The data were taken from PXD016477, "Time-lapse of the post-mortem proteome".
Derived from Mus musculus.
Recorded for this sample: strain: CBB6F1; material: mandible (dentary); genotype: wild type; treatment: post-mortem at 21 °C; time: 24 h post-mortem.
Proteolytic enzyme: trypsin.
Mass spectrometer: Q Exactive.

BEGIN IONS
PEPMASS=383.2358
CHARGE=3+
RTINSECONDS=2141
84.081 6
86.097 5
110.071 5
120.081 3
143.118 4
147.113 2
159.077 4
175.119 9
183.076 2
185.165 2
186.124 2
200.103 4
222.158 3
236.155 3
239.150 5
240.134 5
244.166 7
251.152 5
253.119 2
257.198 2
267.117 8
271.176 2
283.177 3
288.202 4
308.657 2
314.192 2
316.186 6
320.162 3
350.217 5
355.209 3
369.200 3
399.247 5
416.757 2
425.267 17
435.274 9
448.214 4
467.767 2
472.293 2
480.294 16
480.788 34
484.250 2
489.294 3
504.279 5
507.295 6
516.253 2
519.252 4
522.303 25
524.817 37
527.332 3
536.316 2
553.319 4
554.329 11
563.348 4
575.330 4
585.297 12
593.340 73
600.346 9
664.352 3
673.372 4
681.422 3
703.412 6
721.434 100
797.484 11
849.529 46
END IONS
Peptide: VAQKKASFLR (confidence 99%)
Precursor error: -1.5 ppm
Intensity explained: 69%
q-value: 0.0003
Source protein: Large ribosomal subunit protein uL18 (Rpl5, P47962)
Location: 280-289
Order taken from the database: none
Fragment assignments:
m/z 175.119: y1
m/z 288.202: y2
m/z 435.274: y3
m/z 522.303: y4
m/z 593.340: y5
m/z 721.434: y6
m/z 849.529: y7
m/z 425.267: y7(2+)
m/z 489.294: y8(2+)
m/z 524.817: y9(2+)
m/z 575.330: y5-H2O
m/z 416.757: y7-NH3(2+)
m/z 480.294: y8-H2O(2+)
m/z 480.788: y8-NH3(2+)
m/z 143.118: a2
m/z 271.176: a3
m/z 159.077: int. AS
m/z 200.103: int. AQ
m/z 257.198: int. KK
m/z 84.081: imm. K-NH3
m/z 86.097: imm. L/I
m/z 120.081: imm. F